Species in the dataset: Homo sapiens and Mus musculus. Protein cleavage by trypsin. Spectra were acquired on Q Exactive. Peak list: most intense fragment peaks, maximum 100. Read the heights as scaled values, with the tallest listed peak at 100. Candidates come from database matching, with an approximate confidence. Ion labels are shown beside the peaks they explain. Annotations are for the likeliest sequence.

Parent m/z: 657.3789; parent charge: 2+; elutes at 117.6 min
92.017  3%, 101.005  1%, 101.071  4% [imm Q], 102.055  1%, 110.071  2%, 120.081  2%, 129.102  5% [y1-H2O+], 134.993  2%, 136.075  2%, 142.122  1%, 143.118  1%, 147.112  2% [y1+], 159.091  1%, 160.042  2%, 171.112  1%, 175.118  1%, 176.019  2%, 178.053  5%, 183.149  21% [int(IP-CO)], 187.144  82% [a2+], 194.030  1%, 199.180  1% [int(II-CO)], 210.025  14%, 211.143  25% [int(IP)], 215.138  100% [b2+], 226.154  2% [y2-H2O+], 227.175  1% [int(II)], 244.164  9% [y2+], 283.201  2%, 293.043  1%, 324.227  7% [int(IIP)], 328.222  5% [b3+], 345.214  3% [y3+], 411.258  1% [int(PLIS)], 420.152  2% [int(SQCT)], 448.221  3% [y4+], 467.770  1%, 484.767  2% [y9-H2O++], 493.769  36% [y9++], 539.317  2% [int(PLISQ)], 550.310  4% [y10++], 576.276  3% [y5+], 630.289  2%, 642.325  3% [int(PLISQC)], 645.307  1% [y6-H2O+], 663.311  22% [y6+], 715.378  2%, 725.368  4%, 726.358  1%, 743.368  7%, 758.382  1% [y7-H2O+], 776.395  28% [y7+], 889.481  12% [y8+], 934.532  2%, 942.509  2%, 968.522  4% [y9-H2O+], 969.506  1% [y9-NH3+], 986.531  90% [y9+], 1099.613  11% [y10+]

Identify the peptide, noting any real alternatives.
1. TIIPLISQCTPK, probability 99%

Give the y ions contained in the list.
y1, y2, y3, y4, y5, y6, y7, y8, y9 and y10.

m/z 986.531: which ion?
m/z: 986.531 | Ion: y9+ | Description: the last 9 residues (PLISQCTPK), charge 1+

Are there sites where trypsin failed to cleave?
No.

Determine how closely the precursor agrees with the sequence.
The calculated value is m/z 657.3785, and the resulting error is +0.6 ppm.